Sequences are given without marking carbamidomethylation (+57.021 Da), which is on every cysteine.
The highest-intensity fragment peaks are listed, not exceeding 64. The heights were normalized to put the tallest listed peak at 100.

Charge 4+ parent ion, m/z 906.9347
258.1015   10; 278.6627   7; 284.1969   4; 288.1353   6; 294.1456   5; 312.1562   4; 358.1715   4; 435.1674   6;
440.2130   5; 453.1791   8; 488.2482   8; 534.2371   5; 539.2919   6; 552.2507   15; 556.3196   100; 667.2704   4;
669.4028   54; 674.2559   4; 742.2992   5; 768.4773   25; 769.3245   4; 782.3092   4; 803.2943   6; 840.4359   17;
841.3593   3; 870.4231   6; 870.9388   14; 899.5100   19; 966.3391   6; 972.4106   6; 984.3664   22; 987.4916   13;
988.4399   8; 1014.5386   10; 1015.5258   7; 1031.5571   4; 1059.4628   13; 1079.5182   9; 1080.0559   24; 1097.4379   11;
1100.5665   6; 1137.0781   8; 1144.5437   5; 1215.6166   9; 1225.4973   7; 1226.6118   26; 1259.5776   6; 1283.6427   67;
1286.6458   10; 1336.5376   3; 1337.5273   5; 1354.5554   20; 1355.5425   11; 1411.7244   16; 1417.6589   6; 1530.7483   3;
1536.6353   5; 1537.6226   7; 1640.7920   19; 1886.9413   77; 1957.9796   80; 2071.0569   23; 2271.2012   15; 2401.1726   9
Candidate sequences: {"GTFM(+15.99)VDDSDLQEISLAFVNDKGPDDMVLPNGLR": "very high"}
Modifications: oxidation on M4 | Error: -0.7 ppm | Matched intensity: 74% | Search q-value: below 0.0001 | Source protein: Uncharacterized protein (SMACR_08935, A0A8S8ZPW9) | Residues: 554-586 | Taxon: Sordaria macrospora
Ion assignments:
mz,ion
556.3196,y5
1957.9796,y18
1886.9413,y17
1283.6427,y12
669.4028,y6
1226.6118,y11
768.4773,y7
2071.0569,y19
984.3664,b9
1354.5554,b12
899.5100,y8
1640.7920,y15
1411.7244,y13
2271.2012,y21
552.2507,b5
1097.4379,b10
1014.5386,y9
453.1791,b4
488.2482,b5-CH4SO
1225.4973,b11
1537.6226,b14-NH3
278.6627,y5^2
435.1674,b4-H2O
288.1353,b3-H2O
539.2919,y5-NH3
966.3391,b9-H2O
534.2371,b5-H2O
1337.5273,b12-NH3
1536.6353,b14-H2O
667.2704,b6
782.3092,b7
358.1715,NDK internal
1336.5376,b12-H2O

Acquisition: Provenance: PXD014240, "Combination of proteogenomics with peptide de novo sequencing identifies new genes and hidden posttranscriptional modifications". Organism: Sordaria macrospora. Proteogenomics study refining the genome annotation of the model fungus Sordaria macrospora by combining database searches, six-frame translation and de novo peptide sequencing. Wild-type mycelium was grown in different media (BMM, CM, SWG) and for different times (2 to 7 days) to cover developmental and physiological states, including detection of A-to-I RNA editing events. The sample was digested using trypsin.